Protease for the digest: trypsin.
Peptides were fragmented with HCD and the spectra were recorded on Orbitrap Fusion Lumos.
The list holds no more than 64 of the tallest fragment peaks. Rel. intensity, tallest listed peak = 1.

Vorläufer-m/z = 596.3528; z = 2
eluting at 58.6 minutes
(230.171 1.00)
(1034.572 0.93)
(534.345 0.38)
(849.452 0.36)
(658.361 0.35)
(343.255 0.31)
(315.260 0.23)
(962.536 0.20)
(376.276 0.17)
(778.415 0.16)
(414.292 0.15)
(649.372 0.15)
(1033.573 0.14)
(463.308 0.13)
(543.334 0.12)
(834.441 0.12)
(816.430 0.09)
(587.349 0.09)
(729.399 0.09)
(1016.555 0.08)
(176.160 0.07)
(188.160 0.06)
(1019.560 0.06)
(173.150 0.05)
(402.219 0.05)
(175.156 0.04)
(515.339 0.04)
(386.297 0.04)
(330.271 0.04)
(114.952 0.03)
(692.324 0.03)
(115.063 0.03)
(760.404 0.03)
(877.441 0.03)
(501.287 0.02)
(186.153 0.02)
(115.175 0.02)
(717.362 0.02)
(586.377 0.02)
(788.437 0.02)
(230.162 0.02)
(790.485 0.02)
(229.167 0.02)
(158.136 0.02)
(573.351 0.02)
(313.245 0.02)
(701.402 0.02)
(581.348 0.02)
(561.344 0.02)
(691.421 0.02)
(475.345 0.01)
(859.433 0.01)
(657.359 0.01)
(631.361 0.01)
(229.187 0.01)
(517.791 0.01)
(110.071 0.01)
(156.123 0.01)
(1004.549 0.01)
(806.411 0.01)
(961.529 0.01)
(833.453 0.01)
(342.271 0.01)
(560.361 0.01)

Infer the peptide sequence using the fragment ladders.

The neutral mass is 1190.691 Da for the 2+ precursor at m/z 596.3528.

y ions: C-terminus first, starting mass water plus a proton (19.018):
y1 376.276: +357.258 = K(+229.16)
y2 463.308: +87.032 = S
y3 534.345: +71.037 = A
y4 649.372: +115.027 = D
y5 778.415: +129.043 = E
y6 849.452: +71.037 = A
Going from the last y ion to the whole peptide (MH+): 342.25 = L/I with the terminal +229.16

In the b series, reading runs from the N-terminus and begins at a proton (1.007):
b1 343.255: +342.248 = L/I with the terminal +229.16
b2 414.292: +71.037 = A
b3 543.334: +129.042 = E
b4 658.361: +115.027 = D
b5 729.399: +71.038 = A
b6 816.430: +87.031 = S
MH+ minus water minus the last b ion: 357.26 = K(+229.16)

Match = [TMT6plex]-LAEDASK[TMT6plex], mass (calc.) = 1190.691 Da. The masses do not tell L from I, so that choice is not read from the ladders.

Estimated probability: 0.99
Peak annotations: 230.171: cleaved tag | 315.260: a1 | 343.255: b1 | 376.276: y1 | 386.297: a2 | 414.292: b2 | 463.308: y2 | 515.339: a3 | 534.345: y3 | 543.334: b3 | 587.349: prec-18(2+) | 631.361: y4-18 | 649.372: y4 | 658.361: b4 | 701.402: a5 | 729.399: b5 | 760.404: y5-18 | 778.415: y5 | 788.437: a6 | 816.430: b6 | 849.452: y6